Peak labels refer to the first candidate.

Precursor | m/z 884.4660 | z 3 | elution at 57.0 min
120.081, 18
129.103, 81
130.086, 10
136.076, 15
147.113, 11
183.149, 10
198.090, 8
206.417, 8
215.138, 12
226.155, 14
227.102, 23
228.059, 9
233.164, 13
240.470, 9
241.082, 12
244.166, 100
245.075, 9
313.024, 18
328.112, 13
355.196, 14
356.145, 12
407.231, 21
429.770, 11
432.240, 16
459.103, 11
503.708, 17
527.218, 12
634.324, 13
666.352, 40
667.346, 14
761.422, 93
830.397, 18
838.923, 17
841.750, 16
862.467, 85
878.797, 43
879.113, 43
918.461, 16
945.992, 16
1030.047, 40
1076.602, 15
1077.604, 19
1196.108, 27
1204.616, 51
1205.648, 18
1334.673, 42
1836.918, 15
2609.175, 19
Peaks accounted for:
  147.113 y1+
  244.166 y2+
  407.231 y3+
  761.422 y6+
  862.467 y7+
  1076.602 y9+
  1205.648 y10+
  1334.673 y11+
  1204.616 b10+
  838.923 b14++
  945.992 b16++
  129.103 y1-H2O+
  130.086 y1-NH3+
  226.155 y2-H2O+
  918.461 y15-NH3++
  830.397 b14-NH3++
  1196.108 b20-NH3++
  878.797 precursor-NH3+++
  215.138 internal TL
  227.102 internal PE
  355.196 internal PEK
  120.081 immonium F
  136.076 immonium Y
  1077.604 y9+ isotope
Candidates:
  KTDVNKIEEFLEETLTPEKYPK [strong]
Mods: none
Chemical formula: C120H191N27O40
Theoretical neutral mass: 2650.3742 Da
Precursor mass error: +0.8 ppm
Bonds covered: 10 of 21
From protein: Chloride intracellular channel protein 5 (CLIC5, Q9NZA1)
Taxon: Homo sapiens
Precursor neutral mass: 2650.376 Da
Order not fixed by the main ion series: K1-F10, P17-K19

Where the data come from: Material from Homo sapiens was analysed. Fragmentation method: HCD.